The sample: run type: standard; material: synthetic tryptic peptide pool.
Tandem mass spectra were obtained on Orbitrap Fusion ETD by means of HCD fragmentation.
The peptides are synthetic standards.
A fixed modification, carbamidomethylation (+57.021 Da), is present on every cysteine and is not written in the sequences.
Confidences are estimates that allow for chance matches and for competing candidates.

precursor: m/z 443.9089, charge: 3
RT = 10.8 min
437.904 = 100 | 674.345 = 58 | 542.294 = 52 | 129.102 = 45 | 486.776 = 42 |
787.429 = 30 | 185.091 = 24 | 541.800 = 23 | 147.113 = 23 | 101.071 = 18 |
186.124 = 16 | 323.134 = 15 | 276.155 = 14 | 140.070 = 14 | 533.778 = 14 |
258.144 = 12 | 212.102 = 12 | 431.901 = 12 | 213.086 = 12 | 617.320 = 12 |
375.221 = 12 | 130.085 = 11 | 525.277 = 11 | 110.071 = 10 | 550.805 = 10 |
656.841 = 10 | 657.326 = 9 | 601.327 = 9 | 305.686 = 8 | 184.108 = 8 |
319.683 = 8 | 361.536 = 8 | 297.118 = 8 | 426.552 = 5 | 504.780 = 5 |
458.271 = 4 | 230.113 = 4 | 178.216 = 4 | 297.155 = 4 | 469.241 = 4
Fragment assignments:
147.113  y1 +K
276.155  y2 +E
375.221  y3 +V
617.320  y5 +NQ
674.345  y6 +G
787.429  y7 +I
486.776  y9^2 +GK
550.805  y10^2 +Q
601.327  y11^2 +T
230.113  b2 +QT
129.102  y1-H2O
130.085  y1-NH3
258.144  y2-H2O
541.800  y10-H2O^2
542.294  y10-NH3^2
212.102  b2-H2O
213.086  b2-NH3
525.277  b5-H2O
319.683  b6-H2O^2
469.241  b9-H2O^2
101.071  a1
437.904  parent-H2O^3
186.124  GK internal
Leading candidate: QTQGKIGNQVEK 99%
Formula: C55H96N18O20 | Calculated mass: 1328.7048 Da | Explained intensity: 77% | Bond coverage: 9 of 11 | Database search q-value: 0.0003 | Neutral mass: 1328.705 Da | Termini: one end was not made by the enzyme | Order not fixed by the main ion series: G4-K5, N8-Q9